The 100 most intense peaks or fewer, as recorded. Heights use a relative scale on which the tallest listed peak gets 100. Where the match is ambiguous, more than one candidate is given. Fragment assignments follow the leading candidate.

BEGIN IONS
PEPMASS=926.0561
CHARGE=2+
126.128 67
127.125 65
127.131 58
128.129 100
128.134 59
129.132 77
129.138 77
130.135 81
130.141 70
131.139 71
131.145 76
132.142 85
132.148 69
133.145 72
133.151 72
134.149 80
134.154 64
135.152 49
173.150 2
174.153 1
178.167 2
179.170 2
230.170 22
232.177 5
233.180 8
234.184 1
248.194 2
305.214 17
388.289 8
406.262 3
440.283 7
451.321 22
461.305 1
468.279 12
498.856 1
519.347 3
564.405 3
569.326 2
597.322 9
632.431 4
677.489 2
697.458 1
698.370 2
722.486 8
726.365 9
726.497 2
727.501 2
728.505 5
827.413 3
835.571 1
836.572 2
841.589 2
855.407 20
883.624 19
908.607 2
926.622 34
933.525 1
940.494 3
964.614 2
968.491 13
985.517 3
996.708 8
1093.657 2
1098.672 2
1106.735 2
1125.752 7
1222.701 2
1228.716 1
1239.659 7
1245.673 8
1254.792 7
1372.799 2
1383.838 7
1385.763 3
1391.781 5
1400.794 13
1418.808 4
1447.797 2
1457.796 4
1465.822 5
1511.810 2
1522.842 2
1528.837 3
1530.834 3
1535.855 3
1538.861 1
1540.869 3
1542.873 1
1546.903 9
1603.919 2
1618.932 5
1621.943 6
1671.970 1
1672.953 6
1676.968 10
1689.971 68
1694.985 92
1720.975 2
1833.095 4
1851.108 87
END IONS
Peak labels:
mz,ion
451.321,y1
883.624,y2
996.708,y3
1125.752,y4
1254.792,y5
1383.838,y6
468.279,b1
597.322,b2
726.365,b3
855.407,b4
968.491,b5
1400.794,b6
440.283,a1
569.326,a2
698.370,a3
827.413,a4
940.494,a5
1372.799,a6
1851.108,p
305.214,tag ion
126.128,reporter
127.125,reporter
127.131,reporter
128.129,reporter
128.134,reporter
129.132,reporter
129.138,reporter
130.135,reporter
130.141,reporter
131.139,reporter
131.145,reporter
132.142,reporter
132.148,reporter
133.145,reporter
133.151,reporter
134.149,reporter
134.154,reporter
135.152,reporter
First choice: [TMTpro]-YEEELK[TMTpro]K[TMTpro] - 60% / [TMTpro]-EYEELK[TMTpro]K[TMTpro] - 15%
The order of two neighbouring residues is in doubt.
Neutral mass: 1850.098 Da

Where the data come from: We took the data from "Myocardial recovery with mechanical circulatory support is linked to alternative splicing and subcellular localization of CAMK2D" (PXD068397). Taxon: Homo sapiens. Proteins were digested with trypsin. These spectra were measured on Q Exactive HF-X. Multiply charged fragments may be listed at their singly charged m/z, since the data were charge-deconvoluted.